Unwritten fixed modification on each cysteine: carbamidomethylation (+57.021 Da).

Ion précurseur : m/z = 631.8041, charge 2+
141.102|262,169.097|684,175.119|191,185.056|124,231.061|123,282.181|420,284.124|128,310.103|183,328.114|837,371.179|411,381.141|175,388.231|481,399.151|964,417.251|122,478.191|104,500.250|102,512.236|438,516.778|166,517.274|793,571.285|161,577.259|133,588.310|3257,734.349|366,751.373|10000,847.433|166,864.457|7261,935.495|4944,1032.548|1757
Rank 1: DDPALYAENVR (very strong)
Modified residues: none | Molecular formula: C54H83N15O20 | Bonds covered: 8 of 10 | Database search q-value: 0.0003 | Protein: Phospholipid/glycerol acyltransferase domain-containing protein (CHLRE_17g707300v5, A0A2K3CPD5) | Position in protein: 307-317 | Observed mass: 1261.594 Da
Interpreted peaks: 141.102 (internal PA-CO) | 169.097 (internal PA) | 175.119 (y1) | 231.061 (b2) | 282.181 (internal PAL) | 284.124 (internal DPA) | 310.103 (b3-H2O) | 328.114 (b3) | 381.141 (b4-H2O) | 388.231 (y3) | 399.151 (b4) | 478.191 (internal YAEN) | 500.250 (y4-NH3) | 512.236 (b5) | 516.778 (y9^2+) | 517.274 (y4) | 571.285 (y5-NH3) | 588.310 (y5) | 734.349 (y6-NH3) | 751.373 (y6) | 847.433 (y7-NH3) | 864.457 (y7) | 935.495 (y8) | 1032.548 (y9)

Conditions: The sample under study is from Chlamydomonas reinhardtii. The digesting enzyme was trypsin. Which instrument? Q Exactive HF.